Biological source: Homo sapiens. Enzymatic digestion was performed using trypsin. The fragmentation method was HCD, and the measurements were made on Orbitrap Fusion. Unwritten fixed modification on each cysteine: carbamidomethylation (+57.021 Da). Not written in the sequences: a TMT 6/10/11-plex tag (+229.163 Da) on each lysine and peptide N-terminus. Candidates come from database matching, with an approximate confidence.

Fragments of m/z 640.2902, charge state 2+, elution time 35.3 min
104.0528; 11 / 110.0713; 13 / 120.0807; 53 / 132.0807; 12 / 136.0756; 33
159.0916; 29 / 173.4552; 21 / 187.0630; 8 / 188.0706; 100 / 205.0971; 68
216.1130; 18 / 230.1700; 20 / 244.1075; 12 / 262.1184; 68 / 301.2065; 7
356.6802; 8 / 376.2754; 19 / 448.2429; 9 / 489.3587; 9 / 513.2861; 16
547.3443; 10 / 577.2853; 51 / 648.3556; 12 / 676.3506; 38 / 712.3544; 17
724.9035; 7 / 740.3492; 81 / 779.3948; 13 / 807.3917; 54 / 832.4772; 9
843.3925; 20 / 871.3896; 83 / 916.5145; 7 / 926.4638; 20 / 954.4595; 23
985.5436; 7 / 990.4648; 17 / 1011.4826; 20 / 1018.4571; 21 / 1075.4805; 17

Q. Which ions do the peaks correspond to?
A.
104.05,immonium M
120.08,immonium F
136.08,immonium Y
159.09,immonium W
205.10,y1
230.17,intact tag
244.11,y2-H2O
262.12,y2
301.21,b1
448.24,b2
513.29,b3-CH4SO
577.29,b3
676.35,b4-CH4SO
712.35,a4
740.35,b4
807.39,b5-CH4SO
843.39,a5
871.39,b5
954.46,b6-CH4SO
990.46,a6
1011.48,b7-CH4SO
1018.46,b6
1075.48,b7

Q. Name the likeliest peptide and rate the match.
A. AM[Oxidation]EYMFGW
Match probability: 99%
Other possibilities: none close

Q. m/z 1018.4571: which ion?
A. The ion observed at m/z 1018.4571 is b6. It represents the first 6 residues (AMEYMF), charge 1+.

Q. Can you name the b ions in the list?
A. b1, b2, b3, b4, b5, b6 and b7.